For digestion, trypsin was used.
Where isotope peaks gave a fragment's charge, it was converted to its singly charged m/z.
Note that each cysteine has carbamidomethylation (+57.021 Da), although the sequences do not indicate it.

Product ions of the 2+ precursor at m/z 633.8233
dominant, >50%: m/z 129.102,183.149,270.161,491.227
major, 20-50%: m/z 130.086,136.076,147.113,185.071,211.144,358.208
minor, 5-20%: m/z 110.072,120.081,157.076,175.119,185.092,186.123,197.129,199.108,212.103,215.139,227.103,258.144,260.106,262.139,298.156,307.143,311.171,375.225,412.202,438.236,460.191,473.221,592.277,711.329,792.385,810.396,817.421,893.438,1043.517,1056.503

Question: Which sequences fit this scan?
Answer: PIYTSITPSCK
Confidence: 0.99

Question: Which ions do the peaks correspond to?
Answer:
129.102 y1-18
130.086 y1-17
136.076 Imm-Y
147.113 y1
183.149 a2
185.092 internal PS
197.129 internal IT-18
199.108 internal TP
211.144 b2
215.139 internal IT
307.143 y2
473.221 y4-18
491.227 y4
592.277 y5
792.385 y7
893.438 y8
1056.503 y9

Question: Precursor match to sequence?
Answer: Computed m/z 633.8236, giving -0.4 ppm error.

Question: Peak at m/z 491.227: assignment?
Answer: The signal at m/z 491.227 corresponds to y4, namely the last 4 residues (PSCK), charge 1+.